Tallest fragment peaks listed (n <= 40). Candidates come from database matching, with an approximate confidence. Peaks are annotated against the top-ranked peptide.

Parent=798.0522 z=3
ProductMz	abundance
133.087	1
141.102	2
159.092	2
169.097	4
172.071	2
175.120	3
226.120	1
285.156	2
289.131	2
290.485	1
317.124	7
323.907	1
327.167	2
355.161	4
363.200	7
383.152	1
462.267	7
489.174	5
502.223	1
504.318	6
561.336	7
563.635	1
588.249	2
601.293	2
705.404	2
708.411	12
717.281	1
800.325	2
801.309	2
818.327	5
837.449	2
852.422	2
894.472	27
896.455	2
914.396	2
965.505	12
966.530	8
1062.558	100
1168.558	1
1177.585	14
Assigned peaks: 175.120 -> y1; 363.200 -> y3; 462.267 -> y4; 561.336 -> y5; 708.411 -> y6; 837.449 -> y7; 894.472 -> y8; 965.505 -> y9; 1062.558 -> y10; 1177.585 -> y11; 317.124 -> b2; 489.174 -> b4; 588.249 -> b5; 717.281 -> b6; 818.327 -> b7; 800.325 -> b7-H2O; 801.309 -> b7-NH3; 914.396 -> b8-NH3; 289.131 -> a2; 141.102 -> PA-CO internal; 169.097 -> PA internal; 172.071 -> GN internal; 226.120 -> PAG internal; 285.156 -> LGN internal; 355.161 -> PAGE internal; 159.092 -> imm. W
Top hit: NW[+15.9949]GDVETLGNLDPAGEFVVSTR
Assignment confidence: 0.75
Also possible: none

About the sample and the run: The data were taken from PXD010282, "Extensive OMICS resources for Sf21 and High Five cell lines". Species listed for the study: Spodoptera frugiperda and Trichoplusia ni. The sample: strain: High Five; material: cells; extract: tryptic peptides, high pH reversed-phase prefractionated; method: MaxQuant Andromeda peak list, HCD FTMS. Peptides were produced with trypsin as the protease. Where isotope peaks gave a fragment's charge, it was converted to its singly charged m/z.